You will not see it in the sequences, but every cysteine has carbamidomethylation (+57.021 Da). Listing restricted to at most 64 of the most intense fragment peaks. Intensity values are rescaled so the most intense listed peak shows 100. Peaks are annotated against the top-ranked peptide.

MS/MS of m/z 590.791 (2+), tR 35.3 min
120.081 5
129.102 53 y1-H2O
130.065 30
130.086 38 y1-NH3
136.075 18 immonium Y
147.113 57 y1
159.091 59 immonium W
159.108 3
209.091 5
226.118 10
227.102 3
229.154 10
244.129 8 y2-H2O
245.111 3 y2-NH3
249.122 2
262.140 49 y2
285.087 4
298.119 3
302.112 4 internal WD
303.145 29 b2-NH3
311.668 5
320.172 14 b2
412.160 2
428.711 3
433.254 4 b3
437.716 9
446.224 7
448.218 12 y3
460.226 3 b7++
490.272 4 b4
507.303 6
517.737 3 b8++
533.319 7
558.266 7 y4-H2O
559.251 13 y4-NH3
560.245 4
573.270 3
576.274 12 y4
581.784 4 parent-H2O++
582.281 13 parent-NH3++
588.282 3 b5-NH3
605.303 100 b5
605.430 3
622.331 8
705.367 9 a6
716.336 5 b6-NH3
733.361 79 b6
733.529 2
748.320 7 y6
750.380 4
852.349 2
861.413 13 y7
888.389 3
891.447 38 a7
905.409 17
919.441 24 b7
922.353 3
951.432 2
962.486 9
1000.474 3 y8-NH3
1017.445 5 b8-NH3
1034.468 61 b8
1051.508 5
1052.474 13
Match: YRIGDQWDK
Conf.: 99%
Mods: none
Formula: C53H77N15O16
Monoisotopic mass: 1179.5673 Da
Explained intensity: 80%
Bond coverage: 7 of 8
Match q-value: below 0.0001
Protein's organism: Homo sapiens
Measured neutral mass: 1179.567 Da
Residues whose order the peaks leave open: Y1-R2

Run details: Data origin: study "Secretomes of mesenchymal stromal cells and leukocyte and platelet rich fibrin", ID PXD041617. The sample was sourced from Homo sapiens. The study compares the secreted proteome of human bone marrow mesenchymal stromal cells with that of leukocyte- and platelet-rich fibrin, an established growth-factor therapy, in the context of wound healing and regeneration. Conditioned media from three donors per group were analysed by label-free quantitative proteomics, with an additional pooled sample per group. Experimental condition: material: L-PRF conditioned medium; extract: conditioned medium, 3 kDa ultrafiltration. Proteolysis was carried out with trypsin. Measured on LTQ Orbitrap Elite (HCD).